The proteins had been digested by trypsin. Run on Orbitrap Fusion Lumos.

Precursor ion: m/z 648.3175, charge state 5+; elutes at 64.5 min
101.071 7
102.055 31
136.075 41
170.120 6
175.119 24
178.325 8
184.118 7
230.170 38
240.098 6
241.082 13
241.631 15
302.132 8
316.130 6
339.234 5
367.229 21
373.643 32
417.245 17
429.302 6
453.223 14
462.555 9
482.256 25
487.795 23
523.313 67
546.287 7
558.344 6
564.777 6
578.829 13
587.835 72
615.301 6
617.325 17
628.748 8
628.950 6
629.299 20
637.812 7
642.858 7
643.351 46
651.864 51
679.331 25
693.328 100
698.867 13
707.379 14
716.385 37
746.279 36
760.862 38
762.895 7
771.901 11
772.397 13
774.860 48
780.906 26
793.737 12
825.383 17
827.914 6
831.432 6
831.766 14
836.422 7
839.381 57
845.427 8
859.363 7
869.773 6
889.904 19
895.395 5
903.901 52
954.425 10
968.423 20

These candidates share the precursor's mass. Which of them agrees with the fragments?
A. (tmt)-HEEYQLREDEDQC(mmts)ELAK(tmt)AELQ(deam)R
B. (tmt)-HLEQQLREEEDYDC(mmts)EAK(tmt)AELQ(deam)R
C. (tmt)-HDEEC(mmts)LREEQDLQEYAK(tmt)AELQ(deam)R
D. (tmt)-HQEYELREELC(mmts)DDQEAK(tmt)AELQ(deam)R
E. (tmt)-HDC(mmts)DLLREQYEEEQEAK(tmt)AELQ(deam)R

Answer: E
The b and y ions that match come to 8 for A, 9 for B, 10 for C, 11 for D and 30 for E.

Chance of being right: 98%
What each peak is: y1+ at 175.119, y3+ at 417.245, y4+ at 546.287, y5+ at 617.325, y6++ at 487.795, y7++ at 523.313, y8++ at 587.835, y9++ at 651.864, y10++ at 716.385, y11++ at 780.906, y12++ at 845.427, y17+++ at 793.737, y18+++ at 831.432, y19+++ at 869.773, b1+ at 367.229, b1++ at 184.118, b2+ at 482.256, b2++ at 241.631, b3++ at 316.130, b4+ at 746.279, b4++ at 373.643, b5+ at 859.363, b7++ at 564.777, b8++ at 629.299, b9++ at 693.328, b9+++ at 462.555, b10++ at 774.860, b11++ at 839.381, b12++ at 903.901, b13++ at 968.423, y8-H2O++ at 578.829, y9-H2O++ at 642.858, y9-NH3++ at 643.351, y10-H2O++ at 707.379, y11-H2O++ at 771.901, y11-NH3++ at 772.397, y12-H2O++ at 836.422, b12-NH3++ at 895.395, a1+ at 339.234, AK(tmt) internal at 429.302, EAK(tmt) internal at 558.344, Imm-Q at 101.071, Imm-E at 102.055, Imm-Y at 136.075, cleaved tag at 230.170, y18+++ M+1 at 831.766